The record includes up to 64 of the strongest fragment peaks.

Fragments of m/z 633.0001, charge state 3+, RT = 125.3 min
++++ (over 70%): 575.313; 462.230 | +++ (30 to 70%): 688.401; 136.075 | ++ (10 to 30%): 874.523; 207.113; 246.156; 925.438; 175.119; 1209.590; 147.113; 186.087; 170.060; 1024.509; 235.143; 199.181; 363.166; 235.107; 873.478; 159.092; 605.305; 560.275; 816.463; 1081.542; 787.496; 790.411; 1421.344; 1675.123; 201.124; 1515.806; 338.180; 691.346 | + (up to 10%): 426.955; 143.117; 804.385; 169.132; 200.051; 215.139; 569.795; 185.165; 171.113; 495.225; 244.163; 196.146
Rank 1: FSPVHELDVGQILSEAR, probability 99%
Modified residues: none
Elemental formula: C84H133N23O27
Error: +2.3 ppm
Share of listed intensity explained: 53%
Backbone bonds with an ion: 9 of 16
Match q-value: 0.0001
Measured neutral mass: 1895.978 Da
Order not shown by the fragments: F1-S2, P3-D8, S14-E15
Interpreted peaks:
mz,ion
175.119,y1
186.087,int(GQ)
201.124,int(LS)
207.113,a2
235.107,b2
246.156,y2
462.230,y4
575.313,y5
688.401,y6
816.463,y7
873.478,y8
925.438,b8
1024.509,b9
1209.590,b11

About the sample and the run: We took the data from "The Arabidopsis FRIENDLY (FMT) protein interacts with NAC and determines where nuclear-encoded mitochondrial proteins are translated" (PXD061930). The sample was taken from Arabidopsis thaliana. The study asks which proteins are near the Arabidopsis FRIENDLY (FMT) protein during translation, using TurboID proximity labelling. Seedlings expressing Turbo-FMT or the Turbo-YFP control were labelled with biotin, with or without prior cycloheximide to block translation. Biotinylated proteins were purified and identified by LC-MS/MS. Protease used: trypsin. MS/MS acquired on Q Exactive Plus.